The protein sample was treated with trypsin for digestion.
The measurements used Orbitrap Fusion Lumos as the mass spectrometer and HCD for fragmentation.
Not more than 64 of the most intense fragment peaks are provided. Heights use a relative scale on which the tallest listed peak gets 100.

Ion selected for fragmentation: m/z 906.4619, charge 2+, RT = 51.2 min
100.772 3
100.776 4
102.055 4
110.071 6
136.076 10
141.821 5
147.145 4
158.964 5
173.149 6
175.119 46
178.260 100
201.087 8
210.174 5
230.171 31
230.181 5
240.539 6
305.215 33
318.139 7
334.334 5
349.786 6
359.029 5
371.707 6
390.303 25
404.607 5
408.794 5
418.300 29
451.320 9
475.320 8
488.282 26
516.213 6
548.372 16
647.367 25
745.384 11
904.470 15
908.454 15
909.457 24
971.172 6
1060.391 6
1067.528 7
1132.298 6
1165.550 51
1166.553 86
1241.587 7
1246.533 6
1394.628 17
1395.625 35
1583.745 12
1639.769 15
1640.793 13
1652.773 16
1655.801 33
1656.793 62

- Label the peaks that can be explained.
  175.119 is y1 +R; 488.282 is y4 +ALE; 745.384 is y7 +GAE; 908.454 is y8 +Y; 1165.550 is y11 +GAE; 1394.628 is y14 +GGD; 418.300 is b1 +(tmtpro)-I; 475.320 is b2 +G; 647.367 is b4 +GD; 904.470 is b7 +GAE; 1067.528 is b8 +Y; 390.303 is a1; 102.055 is immonium E; 136.076 is immonium Y; 305.215 is intact tag

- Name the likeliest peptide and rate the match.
  (tmtpro)-IGGDGAEYGAEALER - almost certain, 99%